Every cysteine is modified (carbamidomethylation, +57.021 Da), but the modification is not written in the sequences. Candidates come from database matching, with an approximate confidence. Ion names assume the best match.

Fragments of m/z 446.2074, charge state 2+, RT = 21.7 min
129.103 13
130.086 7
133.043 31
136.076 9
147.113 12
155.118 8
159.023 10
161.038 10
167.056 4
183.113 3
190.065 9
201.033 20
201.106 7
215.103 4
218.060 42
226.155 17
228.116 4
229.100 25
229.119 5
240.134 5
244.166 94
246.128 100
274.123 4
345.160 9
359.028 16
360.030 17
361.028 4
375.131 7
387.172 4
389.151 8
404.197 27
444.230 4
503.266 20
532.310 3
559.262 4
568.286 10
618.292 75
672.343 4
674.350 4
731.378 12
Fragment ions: y1-H2O at 129.103 | y1-NH3 at 130.086 | a1 at 133.043 | y1 at 147.113 | internal DV at 215.103 | y2-H2O at 226.155 | internal ID at 229.119 | y2 at 244.166 | a2 at 246.128 | b2 at 274.123 | internal DVC at 375.131 | y3-NH3 at 387.172 | b3 at 389.151 | y3 at 404.197 | y4 at 503.266 | y5 at 618.292 | y6 at 731.378
Putative IDs:
* CIDVCPK (confidence 99%)
Mods: only the fixed ones | Elemental formula: C36H62N10O12S2 | Error: +1.4 ppm | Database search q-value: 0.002 | Precursor neutral mass: 890.400 Da | Peptide ends: one end was not made by the enzyme | Residues whose order the peaks leave open: none

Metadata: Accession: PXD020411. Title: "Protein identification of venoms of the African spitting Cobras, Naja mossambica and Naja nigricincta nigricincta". The study covers Naja mossambica and Naja nigricincta nigricincta. The peptides come from proteins digested with trypsin.